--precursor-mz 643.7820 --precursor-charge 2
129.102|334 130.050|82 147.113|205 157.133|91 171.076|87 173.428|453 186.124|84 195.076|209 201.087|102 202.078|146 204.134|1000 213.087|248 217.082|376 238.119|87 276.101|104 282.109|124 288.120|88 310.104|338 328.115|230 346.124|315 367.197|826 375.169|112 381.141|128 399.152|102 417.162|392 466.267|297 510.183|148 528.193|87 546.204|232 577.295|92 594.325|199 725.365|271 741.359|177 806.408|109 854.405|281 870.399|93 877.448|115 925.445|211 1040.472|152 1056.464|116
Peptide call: (ac)-STDAEM(ox)QVYGK
Confidence in the match: very high, 99%
PTMs: acetylation on the N-terminus and oxidation on M6; Formula: C53H83N13O22S; Error: -0.1 ppm; Matched intensity: 68%; Bonds covered: 10 of 10; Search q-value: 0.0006; Observed mass: 1285.549 Da
Peak annotations: 147.11 [y_1+]; 204.13 [y_2+]; 367.20 [y_3+]; 466.27 [y_4+]; 594.33 [y_5+]; 741.36 [y_6+]; 870.40 [y_7+]; 1056.46 [y_9+]; 130.05 [b_1+]; 346.12 [b_3+]; 417.16 [b_4+]; 546.20 [b_5+]; 129.10 [y_1-H2O+]; 186.12 [y_2-H2O+]; 577.30 [y_5-NH3+]; 806.41 [y_7-CH4SO+]; 213.09 [b_2-H2O+]; 328.12 [b_3-H2O+]; 399.15 [b_4-H2O+]; 528.19 [b_5-H2O+]; 201.09 [int. AE]; 217.08 [int. TD]; 276.10 [int. M(ox)Q]; 288.12 [int. TDA]; 375.17 [int. M(ox)QV]

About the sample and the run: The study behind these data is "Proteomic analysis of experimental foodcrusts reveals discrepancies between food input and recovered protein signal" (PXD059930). Proteins were subjected to digestion with trypsin. The measurements used Orbitrap Fusion as the mass spectrometer and HCD for fragmentation.